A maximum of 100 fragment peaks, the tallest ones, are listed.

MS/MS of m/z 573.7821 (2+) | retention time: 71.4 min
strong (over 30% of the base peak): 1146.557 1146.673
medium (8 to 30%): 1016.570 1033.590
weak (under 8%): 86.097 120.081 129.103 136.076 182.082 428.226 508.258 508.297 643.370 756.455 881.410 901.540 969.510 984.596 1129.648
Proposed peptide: GRSYRFMVM (60%)
Neutral mass: 1145.550 Da
Assignments:
120.08 immonium F
136.08 immonium Y
881.41 b7-NH3
1146.56 prec

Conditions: Taxon: Homo sapiens. Proteogenomic study of the MHC class I immunopeptidome of primary non-small cell lung cancer tumors, using sample-specific RNA-seq databases to identify MHC I-associated peptides and classify them as mutated or unmutated tumor antigens. All runs are tumor samples from individual patients, some injected twice, with no treatment or control groups. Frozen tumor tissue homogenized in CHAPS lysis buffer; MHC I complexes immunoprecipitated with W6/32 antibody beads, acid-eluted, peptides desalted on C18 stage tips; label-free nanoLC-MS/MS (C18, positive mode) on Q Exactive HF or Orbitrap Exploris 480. Sample conditions: material: lung tumor tissue; clinical group: non-small cell lung carcinoma; extract: MHC class I immunoprecipitation (W6/32), eluted peptides. Digestion enzyme: none used.